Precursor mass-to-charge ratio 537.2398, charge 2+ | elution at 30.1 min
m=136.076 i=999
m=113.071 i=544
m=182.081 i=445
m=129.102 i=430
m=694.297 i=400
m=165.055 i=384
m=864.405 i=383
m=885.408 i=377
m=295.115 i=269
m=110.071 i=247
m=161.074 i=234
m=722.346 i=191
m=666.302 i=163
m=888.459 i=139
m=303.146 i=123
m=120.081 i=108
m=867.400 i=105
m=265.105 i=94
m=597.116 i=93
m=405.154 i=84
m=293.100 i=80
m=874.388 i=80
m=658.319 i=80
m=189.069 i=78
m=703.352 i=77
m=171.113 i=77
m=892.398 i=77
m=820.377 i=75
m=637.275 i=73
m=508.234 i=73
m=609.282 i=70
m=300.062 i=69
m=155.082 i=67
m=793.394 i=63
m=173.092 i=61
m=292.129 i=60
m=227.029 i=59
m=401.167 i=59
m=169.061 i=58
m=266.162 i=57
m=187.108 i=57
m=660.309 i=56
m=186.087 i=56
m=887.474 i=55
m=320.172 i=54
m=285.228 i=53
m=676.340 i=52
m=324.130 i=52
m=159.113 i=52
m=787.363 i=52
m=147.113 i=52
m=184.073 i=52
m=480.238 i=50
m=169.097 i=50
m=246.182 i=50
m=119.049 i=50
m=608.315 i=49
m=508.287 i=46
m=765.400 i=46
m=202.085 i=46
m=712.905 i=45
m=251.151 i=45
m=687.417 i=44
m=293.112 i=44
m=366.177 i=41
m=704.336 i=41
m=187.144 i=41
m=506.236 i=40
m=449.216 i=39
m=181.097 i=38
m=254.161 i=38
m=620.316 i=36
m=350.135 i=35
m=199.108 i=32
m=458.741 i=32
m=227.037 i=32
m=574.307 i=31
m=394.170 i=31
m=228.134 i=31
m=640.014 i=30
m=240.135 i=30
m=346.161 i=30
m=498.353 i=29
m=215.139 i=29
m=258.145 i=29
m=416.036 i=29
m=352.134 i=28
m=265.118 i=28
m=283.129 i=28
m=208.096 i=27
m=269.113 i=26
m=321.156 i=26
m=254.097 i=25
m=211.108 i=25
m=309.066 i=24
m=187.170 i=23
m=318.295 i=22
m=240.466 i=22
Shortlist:
#1 GMYREGPTY (confidence 99%)
Modifications: none; Chemical formula: C47H68N12O15S; Calculated monoisotopic mass: 1072.4648 Da; Error: +0.2 ppm; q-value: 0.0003; Protein match: ETS translocation variant 1 (ETV1, P50549); Taxon: Homo sapiens; Observed mass: 1072.465 Da
Ion assignments:
  136.076 imm Y
  161.074 a2
  182.081 y1
  189.069 b2
  265.118 y2-18
  283.129 y2
  352.134 b3
  449.216 int(YRE)
  480.238 a4
  506.236 int(YREG)
  508.234 b4
  609.282 a5
  637.275 b5
  666.302 a6
  694.297 b6
  704.336 y6-18
  722.346 y6
  864.405 a8
  867.400 y7-18
  874.388 b8-18
  885.408 y7
  892.398 b8

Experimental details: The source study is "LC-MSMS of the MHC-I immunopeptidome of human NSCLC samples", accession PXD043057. The specimen is from Homo sapiens. Sample conditions: material: lung tumor tissue; clinical group: non-small cell lung carcinoma; extract: MHC class I immunoprecipitation (W6/32), eluted peptides. Data were acquired on peptides that had not been treated with a protease. Instrument: orbitrap.